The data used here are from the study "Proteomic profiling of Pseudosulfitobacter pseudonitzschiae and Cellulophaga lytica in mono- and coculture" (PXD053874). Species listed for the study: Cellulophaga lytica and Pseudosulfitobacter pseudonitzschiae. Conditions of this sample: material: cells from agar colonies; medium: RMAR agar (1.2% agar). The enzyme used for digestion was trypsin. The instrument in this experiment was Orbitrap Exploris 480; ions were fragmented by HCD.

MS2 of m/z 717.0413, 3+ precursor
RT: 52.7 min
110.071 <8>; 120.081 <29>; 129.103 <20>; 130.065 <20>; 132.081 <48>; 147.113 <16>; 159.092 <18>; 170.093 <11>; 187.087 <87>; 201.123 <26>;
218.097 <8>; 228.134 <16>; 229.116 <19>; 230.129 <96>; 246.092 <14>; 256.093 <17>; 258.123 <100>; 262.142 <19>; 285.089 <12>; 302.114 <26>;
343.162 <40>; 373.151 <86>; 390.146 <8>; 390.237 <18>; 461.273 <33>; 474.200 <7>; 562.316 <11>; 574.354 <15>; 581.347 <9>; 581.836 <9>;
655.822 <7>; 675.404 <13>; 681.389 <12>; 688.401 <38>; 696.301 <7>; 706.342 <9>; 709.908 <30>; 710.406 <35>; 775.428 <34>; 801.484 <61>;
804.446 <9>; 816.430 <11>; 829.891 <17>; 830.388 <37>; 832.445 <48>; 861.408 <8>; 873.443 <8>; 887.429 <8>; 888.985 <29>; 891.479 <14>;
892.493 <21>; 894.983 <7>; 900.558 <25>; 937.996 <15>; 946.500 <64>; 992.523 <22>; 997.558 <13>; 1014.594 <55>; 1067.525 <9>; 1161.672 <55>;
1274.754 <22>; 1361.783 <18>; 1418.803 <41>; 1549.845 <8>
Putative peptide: AWDLNMGSLFNVLNLAKDK
Confidence in the match: confident
Other contenders: none found
Mods: none
Precursor mass error: -0.8 ppm
Intensity explained: 72%
Backbone bonds with an ion: 17 of 18
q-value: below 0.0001
Source protein: L-threonine 3-dehydrogenase (Celly_1574, F0R9R6)
Position in protein: 90-108
Precursor neutral mass: 2148.102 Da
Order taken from the database: A1-W2
Identified fragments:
ion	m/z
b2	258.123
a2	230.129
b3	373.151
y17^2+	946.500
y7	801.484
y10	1161.672
y9	1014.594
y15^2+	832.445
y13	1418.803
internal DLN	343.162
y6	688.401
y13^2+ iso1	710.406
y14^2+	775.428
y4	461.273
y13^2+	709.908
y16^2+	888.985
immonium F	120.081
internal WD	302.114
internal SL	201.123
y8	900.558
y11	1274.754
y1-H2O	129.103
y2	262.142
immonium W	159.092
y3	390.237
y12	1361.783
y1	147.113
internal LN	228.134
y17-NH3^2+	937.996
y5	574.354
internal NM	246.092
y9-NH3	997.558
y12^2+	681.389
internal NMGS	390.146
internal NM-CO	218.097
y14	1549.845
internal DLNM	474.200
Probably co-isolated: HGGEDLGSISIKDFSDLVTSEINSTLK, charge 4, m/z 716.37; its peaks: y6 675.404, y7 804.446, y8 891.479, y9 992.523